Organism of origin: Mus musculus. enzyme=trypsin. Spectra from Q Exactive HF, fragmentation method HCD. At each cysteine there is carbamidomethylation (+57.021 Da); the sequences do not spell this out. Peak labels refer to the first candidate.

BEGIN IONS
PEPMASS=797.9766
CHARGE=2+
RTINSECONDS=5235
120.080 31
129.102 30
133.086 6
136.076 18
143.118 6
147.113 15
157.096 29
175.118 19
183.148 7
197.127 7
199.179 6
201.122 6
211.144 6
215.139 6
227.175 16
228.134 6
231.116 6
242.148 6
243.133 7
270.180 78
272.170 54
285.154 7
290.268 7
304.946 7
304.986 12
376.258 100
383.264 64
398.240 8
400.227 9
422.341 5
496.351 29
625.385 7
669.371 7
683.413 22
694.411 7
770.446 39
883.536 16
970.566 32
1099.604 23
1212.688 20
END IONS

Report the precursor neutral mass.
The calculation (m/z − 1.00728) × 2 returns 1593.939 Da.

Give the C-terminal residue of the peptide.
The residue is arginine (R).

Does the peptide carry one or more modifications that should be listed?
Yes, the peptide has carbamylation on the N-terminus.

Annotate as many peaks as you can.
mz,ion
175.12,y1 +R
272.17,y2 +P
400.23,y3 +Q
683.41,y6 +GLL
770.45,y7 +S
883.54,y8 +I
970.57,y9 +S
1099.60,y10 +E
1212.69,y11 +L
157.10,b1 +[Carbamyl]-L
270.18,b2 +L
383.26,b3 +L
496.35,b4 +L
625.39,b5 +E
694.41,b6-H2O
129.10,a1
199.18,internal LL-CO
201.12,internal SI
215.14,internal LE-CO
227.18,internal LL
242.15,internal LQ
243.13,internal LE

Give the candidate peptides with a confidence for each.
[Carbamyl]-LLLLESISGLLQPR, 0.90

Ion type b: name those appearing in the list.
b1, b2, b3, b4 and b5.

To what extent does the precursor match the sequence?
The theoretical m/z is 797.9800, which gives an error of -4.2 ppm.

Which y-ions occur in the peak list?
y1, y2, y3, y6, y7, y8, y9, y10 and y11.

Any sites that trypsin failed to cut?
Zero missed sites.